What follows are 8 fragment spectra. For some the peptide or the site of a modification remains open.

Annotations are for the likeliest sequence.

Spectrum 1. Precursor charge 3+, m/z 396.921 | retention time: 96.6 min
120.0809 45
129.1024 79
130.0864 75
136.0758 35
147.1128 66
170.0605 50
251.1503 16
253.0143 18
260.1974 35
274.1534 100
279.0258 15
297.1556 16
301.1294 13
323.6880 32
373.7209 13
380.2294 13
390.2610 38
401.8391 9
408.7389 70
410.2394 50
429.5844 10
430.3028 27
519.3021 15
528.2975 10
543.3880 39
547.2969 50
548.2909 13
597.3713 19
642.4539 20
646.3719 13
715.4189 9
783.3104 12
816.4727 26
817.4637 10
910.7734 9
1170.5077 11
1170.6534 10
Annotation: y1 +K 147.1128, y2 +L 260.1974, y4 +GI 430.3028, y5 +L 543.3880, y6 +V 642.4539, y7^2+ +H 390.2610, b3 +QS[-18.0106]V 297.1556, b4 +L 410.2394, b5 +H 547.2969, b5^2+ 274.1534, b6 +V 646.3719, b6^2+ 323.6880, b7^2+ +L 380.2294, b8 +G 816.4727, b8^2+ 408.7389, y1-H2O 129.1024, y1-NH3 130.0864, a5 519.3021, internal-LH 251.1503
Possible peptides:
1. QS[-18.0106]VLHVLGILK [0.80]

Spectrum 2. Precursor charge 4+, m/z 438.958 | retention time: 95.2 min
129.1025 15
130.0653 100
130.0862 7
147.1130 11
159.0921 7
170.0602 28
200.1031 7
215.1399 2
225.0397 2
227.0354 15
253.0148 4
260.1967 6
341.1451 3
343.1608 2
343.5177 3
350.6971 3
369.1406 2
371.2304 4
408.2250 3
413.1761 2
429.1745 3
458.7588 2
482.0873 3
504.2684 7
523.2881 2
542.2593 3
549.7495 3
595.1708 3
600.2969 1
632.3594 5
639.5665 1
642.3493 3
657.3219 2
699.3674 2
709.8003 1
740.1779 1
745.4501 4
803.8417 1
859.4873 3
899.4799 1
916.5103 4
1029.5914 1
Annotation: y1 +K 147.1130, y2 +L 260.1967, y4 +DE 504.2684, y5 +K 632.3594, y6 +I 745.4501, y7 +N 859.4873, y8^2+ +W 523.2881, b2 +AQ 200.1031, b4 +ND[+52.9115] 482.0873, b5 +L 595.1708, y1-H2O 129.1025, y1-NH3 130.0862, y3-H2O 371.2304, immonium W 159.0921
Possible peptides:
1. AQNDLIWNIKDELK + an iron(III) ion in place of three protons (+52.911 Da) (site open) [0.90]
Source protein: Poly [ADP-ribose] polymerase 1 (PARP1, P09874); Residues: 240-253

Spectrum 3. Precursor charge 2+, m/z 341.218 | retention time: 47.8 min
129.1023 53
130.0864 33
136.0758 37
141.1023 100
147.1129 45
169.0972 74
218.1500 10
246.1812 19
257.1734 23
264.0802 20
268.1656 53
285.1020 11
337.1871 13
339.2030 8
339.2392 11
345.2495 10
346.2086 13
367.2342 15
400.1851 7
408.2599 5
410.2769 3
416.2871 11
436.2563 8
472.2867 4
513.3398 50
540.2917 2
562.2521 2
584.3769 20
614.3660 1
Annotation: y1 +K 147.1129, y2 +V 246.1812, y3 +V 345.2495, y4 +A 416.2871, y5 +P 513.3398, y5^2+ 257.1734, y6 +A 584.3769, b2 +PA 169.0972, b4 +PA 337.1871, b5 +V 436.2563, y1-H2O 129.1023, y1-NH3 130.0864, a2 141.1023, a5 408.2599, internal-PAV 268.1656, internal-APAV 339.2030, internal-PAVV 367.2342
Possible peptides:
1. PAPAVVK [0.99]
PTMs: none; Molecular formula: C32H56N8O8; Monoisotopic mass: 680.4221 Da; Bond coverage: 6 of 6; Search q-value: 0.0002; Source protein: Large ribosomal subunit protein eL8 (RPL7A, P62424); Residues: 14-20

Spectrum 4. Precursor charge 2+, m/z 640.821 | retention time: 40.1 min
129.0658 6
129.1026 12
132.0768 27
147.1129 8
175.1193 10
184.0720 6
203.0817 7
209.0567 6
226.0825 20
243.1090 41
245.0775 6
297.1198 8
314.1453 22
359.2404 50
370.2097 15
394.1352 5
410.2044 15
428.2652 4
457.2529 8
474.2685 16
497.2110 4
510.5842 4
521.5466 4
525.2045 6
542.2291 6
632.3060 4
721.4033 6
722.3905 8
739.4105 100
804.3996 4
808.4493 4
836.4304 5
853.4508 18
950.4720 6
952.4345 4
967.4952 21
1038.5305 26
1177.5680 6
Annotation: y1 +R 175.1193, y3 +AL 359.2404, y4 +N[+0.9840] 474.2685, y7 +PPA 739.4105, y7^2+ 370.2097, y8 +N 853.4508, y9 +N 967.4952, y10 +A 1038.5305, b2 +NQ 243.1090, b3 +A 314.1453, b5 +NN 542.2291, y7-NH3 722.3905, y8-NH3 836.4304, y9-NH3 950.4720, b2-NH3 226.0825, b3-NH3 297.1198, b5-NH3 525.2045, prec-NH3^2+ 632.3060
Possible peptides:
1. NQANNPPAN[+0.9840]ALR [0.99]
PTMs: deamidation on N9; Molecular formula: C52H85N19O19; Monoisotopic mass: 1279.6269 Da; Bond coverage: 7 of 11; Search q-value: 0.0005; Source protein: NFX1-type zinc finger-containing protein 1 (ZNFX1, Q9P2E3); Residues: 33-44

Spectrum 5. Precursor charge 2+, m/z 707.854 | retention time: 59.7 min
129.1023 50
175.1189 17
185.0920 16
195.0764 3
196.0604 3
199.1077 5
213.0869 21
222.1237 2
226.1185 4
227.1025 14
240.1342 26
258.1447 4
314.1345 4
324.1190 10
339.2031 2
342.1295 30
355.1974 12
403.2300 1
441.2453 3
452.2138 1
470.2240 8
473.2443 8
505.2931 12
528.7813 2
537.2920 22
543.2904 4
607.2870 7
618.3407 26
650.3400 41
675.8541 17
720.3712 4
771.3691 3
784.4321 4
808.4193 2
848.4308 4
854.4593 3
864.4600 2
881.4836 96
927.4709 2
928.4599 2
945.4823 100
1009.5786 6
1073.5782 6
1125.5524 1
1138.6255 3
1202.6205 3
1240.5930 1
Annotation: y1 +R 175.1189, y3 +ID 403.2300, y5 +GM[+15.9949] 607.2870, y6 +L 720.3712, y7 +Q 848.4308, y8 +P 945.4823, y8^2+ 473.2443, y9 +K 1073.5782, y9^2+ 537.2920, y10 +E 1202.6205, y11^2+ +P 650.3400, b2 +DP 213.0869, b3 +E 342.1295, b4 +K 470.2240, b7 +PQL 808.4193, b10 +GM[+15.9949]I 1125.5524, b11 +D 1240.5930, y5-CH4SO 543.2904, y7-CH4SO 784.4321, y8-CH4SO 881.4836, y8-H2O 927.4709, y8-NH3 928.4599, y8-CH4SO^2+ 441.2453, y9-CH4SO 1009.5786, y9-CH4SO^2+ 505.2931, y9-NH3^2+ 528.7813, y10-CH4SO 1138.6255, y11-CH4SO^2+ 618.3407, b2-H2O 195.0764, b3-H2O 324.1190, b4-H2O 452.2138, a2 185.0920, a3 314.1345, prec-CH4SO^2+ 675.8541, internal-PE-CO 199.1077, internal-PQ 226.1185, internal-PE 227.1025, internal-EK-H2O 240.1342, internal-EK 258.1447, internal-PQL 339.2031, internal-PEK 355.1974
Possible peptides:
1. DPEKPQLGM[+15.9949]IDR [0.99]
PTMs: oxidation on M9; Molecular formula: C59H99N17O21S; Monoisotopic mass: 1413.6922 Da; Bond coverage: 10 of 11; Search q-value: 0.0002; Source protein: Poly [ADP-ribose] polymerase 1 (PARP1, P09874); Residues: 145-156

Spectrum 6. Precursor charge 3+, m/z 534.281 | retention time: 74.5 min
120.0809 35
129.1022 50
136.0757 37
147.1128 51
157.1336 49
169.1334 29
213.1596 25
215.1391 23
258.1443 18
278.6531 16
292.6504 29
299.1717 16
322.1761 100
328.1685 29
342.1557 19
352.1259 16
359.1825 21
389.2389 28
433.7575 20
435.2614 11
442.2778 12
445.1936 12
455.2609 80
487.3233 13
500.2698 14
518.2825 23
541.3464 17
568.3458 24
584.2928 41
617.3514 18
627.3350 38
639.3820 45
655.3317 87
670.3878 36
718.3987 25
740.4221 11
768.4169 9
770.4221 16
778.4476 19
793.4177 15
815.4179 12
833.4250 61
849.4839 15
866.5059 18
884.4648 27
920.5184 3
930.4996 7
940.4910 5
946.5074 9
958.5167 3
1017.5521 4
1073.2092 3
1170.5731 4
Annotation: y1 +K 147.1128, y3 +LE 389.2389, y4 +E 518.2825, y5 +V 617.3514, y6 +T 718.3987, y7 +D 833.4250, y8 +L 946.5074, y9 +A 1017.5521, b2 +W[+15.9949]R 359.1825, b4 +PQ 584.2928, b4^2+ 292.6504, b5 +A 655.3317, b5^2+ 328.1685, b6 +L 768.4169, y1-H2O 129.1022, y2-H2O 258.1443, y4-H2O 500.2698, y7-H2O 815.4179, b2-NH3 342.1557, a5 627.3350, a6 740.4221, internal-DTVE 445.1936
Possible peptides:
1. W[+15.9949]RPQALDTVELEK [0.75]

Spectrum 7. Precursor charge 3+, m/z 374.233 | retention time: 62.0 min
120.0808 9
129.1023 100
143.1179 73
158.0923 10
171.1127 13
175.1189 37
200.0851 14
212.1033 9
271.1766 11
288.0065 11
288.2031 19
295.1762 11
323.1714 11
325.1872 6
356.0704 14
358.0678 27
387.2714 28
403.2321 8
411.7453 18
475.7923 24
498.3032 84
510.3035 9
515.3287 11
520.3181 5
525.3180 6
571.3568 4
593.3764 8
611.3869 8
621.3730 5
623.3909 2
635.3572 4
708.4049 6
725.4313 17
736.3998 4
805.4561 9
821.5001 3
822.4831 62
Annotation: y1 +R 175.1189, y2 +L 288.2031, y3 +V 387.2714, y4 +Q[-17.0265] 498.3032, y5 +L 611.3869, y6 +N 725.4313, y7 +P 822.4831, y7^2+ 411.7453, y8^2+ +K 475.7923, b2 +AV 171.1127, b5 +KPN 510.3035, b6 +L 623.3909, y1-NH3 158.0923, y2-NH3 271.1766, y6-NH3 708.4049, y7-NH3 805.4561, y7-NH3^2+ 403.2321, a2 143.1179, internal-PN 212.1033, internal-PNL 325.1872
Possible peptides:
1. AVKPNLQ[-17.0265]VLR [0.70]

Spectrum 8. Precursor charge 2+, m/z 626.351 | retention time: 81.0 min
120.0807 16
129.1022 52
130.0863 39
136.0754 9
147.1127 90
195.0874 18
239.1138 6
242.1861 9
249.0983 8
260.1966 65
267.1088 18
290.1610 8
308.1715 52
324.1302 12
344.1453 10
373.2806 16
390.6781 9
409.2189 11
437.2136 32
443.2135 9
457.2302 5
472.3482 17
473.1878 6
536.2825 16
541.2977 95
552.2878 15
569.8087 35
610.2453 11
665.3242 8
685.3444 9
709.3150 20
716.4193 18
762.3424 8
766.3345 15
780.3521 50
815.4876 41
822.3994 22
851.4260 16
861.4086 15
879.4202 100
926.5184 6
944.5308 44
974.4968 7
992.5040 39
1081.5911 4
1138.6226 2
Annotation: y1 +K 147.1127, y2 +I 260.1966, y3 +I 373.2806, y4 +V 472.3482, y6 +ED 716.4193, y7 +V 815.4876, y8 +E 944.5308, y9 +H 1081.5911, y9^2+ 541.2977, y10^2+ +G 569.8087, b3 +LGH 308.1715, b4 +E 437.2136, b5 +V 536.2825, b6 +E 665.3242, b7 +D 780.3521, b7^2+ 390.6781, b8 +V 879.4202, b9 +I 992.5040, y1-H2O 129.1022, y1-NH3 130.0863, y2-H2O 242.1861, y8-H2O 926.5184, b3-H2O 290.1610, b7-H2O 762.3424, b8-H2O 861.4086, b9-H2O 974.4968, a4 409.2189, a8 851.4260, internal-GH 195.0874, internal-HE-CO 239.1138, internal-HE-H2O 249.0983, internal-HE 267.1088, internal-GHE 324.1302, internal-VED 344.1453, internal-VEDV 443.2135, internal-EDVI 457.2302, internal-EVED 473.1878
Possible peptides:
1. LGHEVEDVIIK [0.99]
PTMs: none; Molecular formula: C56H94N14O18; Monoisotopic mass: 1250.6871 Da; Bond coverage: 10 of 10; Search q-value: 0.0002; Source protein: Regulator of nonsense transcripts 1 (UPF1, Q92900); Residues: 457-467

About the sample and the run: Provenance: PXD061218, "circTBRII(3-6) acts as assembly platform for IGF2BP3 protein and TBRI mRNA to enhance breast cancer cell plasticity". Source organism: Homo sapiens. Experimental condition: strain: MDA-MB-231; material: cell lysate; extract: RNA pull-down with biotinylated antisense probe, on-bead tryptic digest. The peptides result from digestion with trypsin. Run on Orbitrap Exploris 480, fragmented with HCD.